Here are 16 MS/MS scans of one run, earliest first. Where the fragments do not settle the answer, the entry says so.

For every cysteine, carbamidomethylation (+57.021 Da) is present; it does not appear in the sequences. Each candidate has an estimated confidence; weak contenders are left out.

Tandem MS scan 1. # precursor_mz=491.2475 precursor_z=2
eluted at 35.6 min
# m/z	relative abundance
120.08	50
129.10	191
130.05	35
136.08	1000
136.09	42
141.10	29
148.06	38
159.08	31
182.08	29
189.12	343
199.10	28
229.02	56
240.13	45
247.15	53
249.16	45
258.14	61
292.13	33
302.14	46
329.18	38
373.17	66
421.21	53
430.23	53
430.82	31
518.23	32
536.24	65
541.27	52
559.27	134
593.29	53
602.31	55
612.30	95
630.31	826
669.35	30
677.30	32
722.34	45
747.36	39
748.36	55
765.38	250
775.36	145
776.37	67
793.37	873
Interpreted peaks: 189.12 is y2 +LG | 258.14 is b2 +KE | 430.23 is b4 +TA | 559.27 is b5 +E | 630.31 is b6 +A | 793.37 is b7 +Y | 240.13 is b2-H2O | 541.27 is b5-H2O | 612.30 is b6-H2O | 775.36 is b7-H2O | 602.31 is a6 | 765.38 is a7 | 302.14 is internal ETA | 373.17 is internal TAEA | 136.08 is imm(Y)
Suggested sequence: KETAEAYLG
Confidence: 99%
Alternative assignments: -

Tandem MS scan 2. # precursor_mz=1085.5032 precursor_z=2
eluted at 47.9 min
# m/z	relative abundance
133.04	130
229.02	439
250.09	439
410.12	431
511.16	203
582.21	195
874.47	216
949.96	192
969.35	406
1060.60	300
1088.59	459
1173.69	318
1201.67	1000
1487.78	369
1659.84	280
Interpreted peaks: 250.09 is y2 +CA | 410.12 is y3 +C | 511.16 is y4 +T | 582.21 is y5 +A | 969.35 is y10 | 874.47 is b8 | 1088.59 is b10 +TI | 1201.67 is b11 +I | 1487.78 is b15 | 1659.84 is b17 +TA | 1060.60 is a10 | 1173.69 is a11 | 133.04 is imm(C(cam))
Suggested sequence: KATSRGCITIIGGGDTATCCA
Confidence: 90%
Alternative assignments: -

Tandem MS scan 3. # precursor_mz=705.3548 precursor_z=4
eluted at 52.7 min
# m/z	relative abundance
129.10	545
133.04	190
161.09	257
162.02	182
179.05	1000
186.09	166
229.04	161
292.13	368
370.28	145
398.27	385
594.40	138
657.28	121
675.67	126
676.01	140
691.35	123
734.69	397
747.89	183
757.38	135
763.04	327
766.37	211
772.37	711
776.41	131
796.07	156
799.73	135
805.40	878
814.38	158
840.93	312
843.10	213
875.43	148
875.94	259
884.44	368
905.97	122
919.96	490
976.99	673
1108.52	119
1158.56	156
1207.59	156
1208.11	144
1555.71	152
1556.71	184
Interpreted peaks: 179.05 is y1 +C | 292.13 is y2 +L | 734.69 is b19 3+ | 772.37 is b20 3+ +I | 1207.59 is b21 2+ +V | 805.40 is b21 3+ | 843.10 is b22 3+ +L | 133.04 is imm(C(cam))
Suggested sequence: KAVQADGQVKECYQSHRDTIVLLC
Confidence: 60%
Alternative assignments: -

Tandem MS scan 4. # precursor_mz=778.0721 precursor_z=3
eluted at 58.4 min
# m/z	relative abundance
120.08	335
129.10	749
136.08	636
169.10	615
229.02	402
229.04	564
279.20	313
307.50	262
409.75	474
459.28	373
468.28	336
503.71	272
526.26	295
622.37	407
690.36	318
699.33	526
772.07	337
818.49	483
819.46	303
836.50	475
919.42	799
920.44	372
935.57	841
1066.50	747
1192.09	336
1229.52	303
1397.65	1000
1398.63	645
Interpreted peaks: 690.36 is y6 | 919.42 is y8 +ND | 1066.50 is y9 +F | 1397.65 is y12 +PAY | 699.33 is y12 2+ | 622.37 is b6 | 836.50 is b8 +IT | 935.57 is b9 +V | 468.28 is b9 2+ | 818.49 is b8-H2O | 819.46 is b8-NH3 | 409.75 is b8-H2O 2+ | 459.28 is b9-H2O 2+ | 772.07 is parent-H2O 3+ | 169.10 is internal PA | 120.08 is imm(F) | 136.08 is imm(Y)
Suggested sequence: KVHSAVITVPAYFNDSQRQAT
Confidence: 90%
Alternative assignments: -

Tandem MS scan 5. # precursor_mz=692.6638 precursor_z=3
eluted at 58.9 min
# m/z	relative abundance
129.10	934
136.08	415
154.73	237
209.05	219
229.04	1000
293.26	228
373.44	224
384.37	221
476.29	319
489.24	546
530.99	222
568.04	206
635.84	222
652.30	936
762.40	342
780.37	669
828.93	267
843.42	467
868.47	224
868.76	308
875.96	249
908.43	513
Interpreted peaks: 489.24 is y4 | 652.30 is y5 +Y | 780.37 is y6 +Q | 908.43 is y7 +Q | 476.29 is b4 | 762.40 is b7 +SQA | 136.08 is imm(Y)
Suggested sequence: KTFVSQASATM[+15.9949]QQYAQRD
Confidence: 90%
Alternative assignments: -

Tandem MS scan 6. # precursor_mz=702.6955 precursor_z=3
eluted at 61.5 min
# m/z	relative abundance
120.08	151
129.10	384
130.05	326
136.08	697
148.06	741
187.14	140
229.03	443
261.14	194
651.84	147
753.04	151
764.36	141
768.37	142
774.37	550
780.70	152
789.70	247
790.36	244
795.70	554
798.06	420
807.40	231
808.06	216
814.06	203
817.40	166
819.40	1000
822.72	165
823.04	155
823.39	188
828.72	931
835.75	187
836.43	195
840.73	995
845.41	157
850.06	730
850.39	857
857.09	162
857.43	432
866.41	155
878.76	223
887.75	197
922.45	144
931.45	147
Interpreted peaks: 651.84 is b12 2+ | 845.41 is b16 2+ | 931.45 is b18 2+ +AT | 857.43 is b8-NH3 | 922.45 is b18-H2O 2+
Suggested sequence: KM[+15.9949]IQDGKGDVTITNDGATIL
Confidence: 60%
Alternative assignments: -

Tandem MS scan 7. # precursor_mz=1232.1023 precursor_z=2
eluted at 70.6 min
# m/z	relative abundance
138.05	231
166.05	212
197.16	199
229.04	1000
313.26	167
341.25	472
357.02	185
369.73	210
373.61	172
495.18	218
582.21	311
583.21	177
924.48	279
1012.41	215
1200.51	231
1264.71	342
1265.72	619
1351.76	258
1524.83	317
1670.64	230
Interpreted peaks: 166.05 is y1 +M[+15.9949] | 495.18 is y5 | 582.21 is y6 +S | 341.25 is b3 +KVI | 1264.71 is b12 | 1351.76 is b13 +S | 313.26 is a3
Suggested sequence: KVIPAADLSQQISTAGTEASGTGNM[+15.9949]
Confidence: 90%
Alternative assignments: -

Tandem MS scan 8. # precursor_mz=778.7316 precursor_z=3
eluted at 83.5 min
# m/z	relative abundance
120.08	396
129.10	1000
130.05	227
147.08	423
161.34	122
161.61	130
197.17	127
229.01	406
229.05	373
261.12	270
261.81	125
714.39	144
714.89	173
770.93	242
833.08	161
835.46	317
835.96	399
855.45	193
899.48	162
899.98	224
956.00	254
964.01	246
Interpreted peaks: 147.08 is y1 +Q | 261.12 is y2 +N | 714.39 is b12 2+ | 770.93 is b13 2+ +L | 835.46 is b14 2+ +E | 899.48 is b15 2+ +Q | 964.01 is b16 2+ +E | 130.05 is y1-NH3 | 120.08 is imm(F) | 714.89 is b12 2+ iso1 | 835.96 is b14 2+ iso1 | 899.98 is b15 2+ iso1
Suggested sequence: KINAEFLRAQQQLEQEFNQ
Confidence: 90%
Alternative assignments: -

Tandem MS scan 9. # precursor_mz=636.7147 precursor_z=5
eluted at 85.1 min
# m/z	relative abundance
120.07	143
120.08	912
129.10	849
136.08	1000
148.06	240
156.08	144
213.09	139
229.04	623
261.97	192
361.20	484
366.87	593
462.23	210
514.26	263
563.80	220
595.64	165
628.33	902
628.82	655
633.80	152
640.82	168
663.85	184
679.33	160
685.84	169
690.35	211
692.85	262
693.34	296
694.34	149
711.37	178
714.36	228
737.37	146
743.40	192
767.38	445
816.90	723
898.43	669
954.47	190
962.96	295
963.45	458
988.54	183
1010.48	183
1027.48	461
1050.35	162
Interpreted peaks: 148.06 is y1 +E | 685.84 is y11 2+ | 767.38 is y12 2+ +Y | 816.90 is y13 2+ +V | 898.43 is y14 2+ +Y | 1027.48 is y16 2+ +EE | 714.36 is b6 | 514.26 is b9 2+ +KNA | 563.80 is b10 2+ +V | 628.33 is b11 2+ +E | 692.85 is b12 2+ +E | 462.23 is b12 3+ | 962.96 is b16 2+ | 120.08 is imm(F) | 136.08 is imm(Y) | 693.34 is b12 2+ iso1 | 963.45 is b16 2+ iso1
Suggested sequence: KERNDAKNAVEEYVYDFRDRLGTVYE
Confidence: 90%
Alternative assignments: -

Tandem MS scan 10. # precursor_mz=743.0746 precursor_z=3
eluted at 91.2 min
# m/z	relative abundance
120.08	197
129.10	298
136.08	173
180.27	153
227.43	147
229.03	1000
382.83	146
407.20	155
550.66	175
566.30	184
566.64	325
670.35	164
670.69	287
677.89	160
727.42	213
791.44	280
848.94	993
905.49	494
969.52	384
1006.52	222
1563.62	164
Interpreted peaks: 677.89 is b11 2+ | 727.42 is b12 2+ +V | 791.44 is b13 2+ +Q | 848.94 is b14 2+ +D | 905.49 is b15 2+ +L | 969.52 is b16 2+ +Q
Suggested sequence: KRDDVTLLRQEVQDLQASL
Confidence: 90%
Alternative assignments: -

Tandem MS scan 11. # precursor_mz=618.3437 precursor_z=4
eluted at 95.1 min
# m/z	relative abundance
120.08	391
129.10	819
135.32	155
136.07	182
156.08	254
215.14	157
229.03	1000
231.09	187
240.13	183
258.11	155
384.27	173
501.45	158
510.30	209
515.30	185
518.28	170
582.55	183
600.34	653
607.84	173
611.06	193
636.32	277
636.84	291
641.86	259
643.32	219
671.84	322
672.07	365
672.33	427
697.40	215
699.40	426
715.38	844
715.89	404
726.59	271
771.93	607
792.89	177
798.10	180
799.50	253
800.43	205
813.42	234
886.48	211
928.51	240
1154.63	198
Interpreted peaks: 518.28 is y4 | 607.84 is y10 2+ | 715.38 is y12 2+ +SQ | 771.93 is y13 2+ +L | 886.48 is y15 2+ +TQ | 600.34 is b5 | 699.40 is b6 +V | 928.51 is b8 +TQ
Suggested sequence: KTLQEVTQLSQEAQRIVEKLE
Confidence: 90%
Alternative assignments: -

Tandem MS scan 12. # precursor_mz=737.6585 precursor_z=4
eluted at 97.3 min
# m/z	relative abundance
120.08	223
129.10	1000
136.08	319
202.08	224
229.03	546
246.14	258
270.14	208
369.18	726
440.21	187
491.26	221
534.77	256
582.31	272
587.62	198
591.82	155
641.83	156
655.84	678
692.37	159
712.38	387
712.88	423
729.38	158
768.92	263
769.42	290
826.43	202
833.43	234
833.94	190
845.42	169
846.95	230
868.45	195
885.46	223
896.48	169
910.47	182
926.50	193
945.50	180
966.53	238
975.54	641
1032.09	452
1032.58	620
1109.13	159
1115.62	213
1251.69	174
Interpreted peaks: 246.14 is y2 +NI | 885.46 is y9 | 910.47 is b10 | 491.26 is b11 2+ +A | 534.77 is b12 2+ +S | 655.84 is b14 2+ +LE | 712.38 is b15 2+ +L | 768.92 is b16 2+ +L | 833.43 is b17 2+ +E | 975.54 is b20 2+ +GKV | 1032.09 is b21 2+ +L | 1109.13 is b23 2+ +PG | 1251.69 is b26 2+ +VDA | 868.45 is y9-NH3 | 582.31 is b13-H2O 2+ | 966.53 is b20-H2O 2+ | 202.08 is internal SN | 369.18 is internal PGVD | 440.21 is internal PGVDA | 712.88 is b15 2+ iso1 | 769.42 is b16 2+ iso1
Suggested sequence: KVSHVSTGGGASLELLEGKVLPGVDALSNI
Confidence: 90%
Alternative assignments: -

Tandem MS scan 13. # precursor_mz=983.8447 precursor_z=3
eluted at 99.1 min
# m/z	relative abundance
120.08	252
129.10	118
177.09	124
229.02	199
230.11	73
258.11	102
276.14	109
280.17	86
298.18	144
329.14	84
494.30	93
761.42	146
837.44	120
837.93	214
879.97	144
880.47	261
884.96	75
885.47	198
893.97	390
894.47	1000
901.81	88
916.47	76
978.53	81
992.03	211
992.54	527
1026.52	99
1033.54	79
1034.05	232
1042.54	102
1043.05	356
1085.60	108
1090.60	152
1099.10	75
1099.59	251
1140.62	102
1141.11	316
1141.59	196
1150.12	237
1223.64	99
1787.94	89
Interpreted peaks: 177.09 is y2 +TG | 761.42 is b7 | 837.44 is b16 2+ | 893.97 is b17 2+ +I | 992.03 is b19 2+ +PV | 1042.54 is b20 2+ +T | 1099.10 is b21 2+ +L | 230.11 is y3-H2O | 884.96 is b17-H2O 2+ | 885.47 is b17-NH3 2+ | 1033.54 is b20-H2O 2+ | 1034.05 is b20-NH3 2+ | 1090.60 is b21-NH3 2+ | 1140.62 is b22-H2O 2+ | 1141.11 is b22-NH3 2+ | 280.17 is internal SIP-H2O | 298.18 is internal SIP | 329.14 is internal QEA | 120.08 is imm(F) | 837.93 is b16 2+ iso1
Suggested sequence: KTVFGVEPDLTREGGSIPVTLTFQEATG
Confidence: 90%
Alternative assignments: -

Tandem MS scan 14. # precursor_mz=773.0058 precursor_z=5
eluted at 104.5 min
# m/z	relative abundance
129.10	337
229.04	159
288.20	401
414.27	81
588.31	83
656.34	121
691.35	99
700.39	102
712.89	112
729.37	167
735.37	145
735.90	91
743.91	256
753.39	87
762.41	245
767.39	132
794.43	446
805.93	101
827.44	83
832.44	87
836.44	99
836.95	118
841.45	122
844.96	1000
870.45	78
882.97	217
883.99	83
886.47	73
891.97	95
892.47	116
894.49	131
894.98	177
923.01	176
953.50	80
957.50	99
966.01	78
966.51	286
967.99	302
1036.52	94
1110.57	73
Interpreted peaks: 288.20 is y2 +LR | 588.31 is y5 +NAD | 886.47 is y8 +GQL | 700.39 is y12 2+ | 743.91 is y13 2+ +S | 794.43 is y14 2+ +T | 844.96 is y15 2+ +T | 894.49 is y16 2+ +V | 923.01 is y17 2+ +G | 966.51 is y18 2+ +S | 414.27 is b4 | 832.44 is b8 | 656.34 is b12 2+ | 712.89 is b13 2+ +L | 762.41 is b14 2+ +V | 805.93 is b15 2+ +S | 841.45 is b16 2+ +A | 891.97 is b17 2+ +T | 836.44 is y15-NH3 2+ | 957.50 is y18-H2O 2+ | 882.97 is b17-H2O 2+ | 966.01 is parent 4+ | 836.95 is y15-NH3 2+ iso1 | 892.47 is b17 2+ iso1
Suggested sequence: KLATPTYGDLNHLVSATM[+15.9949]SGVTTSLRFPGQLNADLR
Confidence: 99%
Alternative assignments: -

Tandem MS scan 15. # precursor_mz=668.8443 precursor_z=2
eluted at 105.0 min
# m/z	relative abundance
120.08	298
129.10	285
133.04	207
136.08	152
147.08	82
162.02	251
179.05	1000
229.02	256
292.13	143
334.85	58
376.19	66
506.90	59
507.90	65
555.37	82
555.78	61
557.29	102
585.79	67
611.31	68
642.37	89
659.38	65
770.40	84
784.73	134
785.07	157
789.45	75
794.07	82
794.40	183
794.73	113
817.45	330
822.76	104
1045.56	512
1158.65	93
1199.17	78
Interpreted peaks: 179.05 is y1 +C | 292.13 is y2 +L | 557.29 is b5 | 817.45 is b7 +LF | 1045.56 is b9 +LD | 1158.65 is b10 +L | 789.45 is a7 | 376.19 is internal FLD | 120.08 is imm(F) | 133.04 is imm(C(cam))
Suggested sequence: KGIEELFLDLC
Confidence: 90%
Alternative assignments: -

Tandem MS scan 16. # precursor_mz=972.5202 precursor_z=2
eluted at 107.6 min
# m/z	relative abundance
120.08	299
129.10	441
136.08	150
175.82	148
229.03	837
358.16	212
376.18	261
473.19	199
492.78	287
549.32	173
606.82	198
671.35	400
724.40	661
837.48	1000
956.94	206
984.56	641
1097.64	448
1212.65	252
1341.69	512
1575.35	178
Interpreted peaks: 724.40 is b7 | 837.48 is b8 +I | 984.56 is b9 +F | 492.78 is b9 2+ | 1097.64 is b10 +I | 549.32 is b10 2+ | 1212.65 is b11 +D | 1341.69 is b12 +E | 671.35 is b12 2+ | 358.16 is internal IDE | 376.18 is internal FID | 120.08 is imm(F)
Suggested sequence: KENAPAIIFIDEIDAIAT
Confidence: 90%
Alternative assignments: -

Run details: Sampled organism(s): Homo sapiens. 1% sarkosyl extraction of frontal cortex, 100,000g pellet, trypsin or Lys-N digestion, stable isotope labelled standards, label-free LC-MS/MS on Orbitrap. Conditions of this sample: material: frontal cortex; clinical group: Alzheimer's disease. Enzyme: Lys-N. The spectra come from Orbitrap Eclipse, and fragmentation was by HCD.